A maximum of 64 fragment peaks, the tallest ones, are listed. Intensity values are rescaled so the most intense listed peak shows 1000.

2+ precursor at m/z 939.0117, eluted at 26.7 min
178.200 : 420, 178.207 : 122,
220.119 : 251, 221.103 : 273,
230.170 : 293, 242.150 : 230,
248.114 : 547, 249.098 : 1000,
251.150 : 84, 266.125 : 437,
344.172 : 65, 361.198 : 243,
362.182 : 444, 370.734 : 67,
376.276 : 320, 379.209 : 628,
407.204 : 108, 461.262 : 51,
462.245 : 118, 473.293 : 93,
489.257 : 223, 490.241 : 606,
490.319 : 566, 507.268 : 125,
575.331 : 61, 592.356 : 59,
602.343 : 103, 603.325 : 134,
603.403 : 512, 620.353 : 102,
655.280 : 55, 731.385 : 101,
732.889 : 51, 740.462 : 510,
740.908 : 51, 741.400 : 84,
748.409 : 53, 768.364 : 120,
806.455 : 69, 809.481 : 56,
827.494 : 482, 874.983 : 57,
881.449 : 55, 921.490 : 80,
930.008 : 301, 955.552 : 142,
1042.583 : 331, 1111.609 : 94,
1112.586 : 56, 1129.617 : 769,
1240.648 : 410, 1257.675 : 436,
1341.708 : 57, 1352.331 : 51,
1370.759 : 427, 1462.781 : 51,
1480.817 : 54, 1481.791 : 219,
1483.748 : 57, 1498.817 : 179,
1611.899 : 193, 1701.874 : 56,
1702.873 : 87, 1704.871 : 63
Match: QHLQIQSSQSHLNK[TMT6plex]
Match probability: 0.99
Elemental formula: C77[13C]4H134N25[15N]O25; Monoisotopic mass: 1876.0118 Da; Matched intensity: 84%; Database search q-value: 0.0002; Source protein: Glycine N-acyltransferase (Glyat, Q91XE0); Protein's organism: Mus musculus; Observed mass: 1876.009 Da; Order not shown by the fragments: none
Fragment matches:
230.170,intact tag
242.150,int LQ
248.114,b(2)-H2O
249.098,b(2)-NH3
251.150,int HL
266.125,b(2)
361.198,b(3)-H2O
362.182,b(3)-NH3
376.276,y(1)
379.209,b(3)
473.293,y(2)-NH3
489.257,b(4)-H2O
490.241,b(4)-NH3
490.319,y(2)
507.268,b(4)
592.356,a(5)
602.343,b(5)-H2O
603.325,b(5)-NH3
603.403,y(3)
620.353,b(5)
731.385,b(6)-NH3
740.462,y(4)
740.908,y(11)-H2O^2
741.400,y(11)-NH3^2
748.409,b(6)
806.455,y(12)^2
809.481,y(5)-H2O
827.494,y(5)
874.983,y(13)^2
930.008,prec-H2O^2
955.552,y(6)
1042.583,y(7)
1111.609,y(8)-H2O
1112.586,y(8)-NH3
1129.617,y(8)
1240.648,y(9)-NH3
1257.675,y(9)
1370.759,y(10)
1480.817,y(11)-H2O
1481.791,y(11)-NH3
1483.748,b(13)-H2O
1498.817,y(11)
1611.899,y(12)

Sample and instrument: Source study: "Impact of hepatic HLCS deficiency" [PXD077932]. Sample: Mus musculus. The peptides result from digestion with trypsin. Setup: Orbitrap Fusion Lumos, HCD.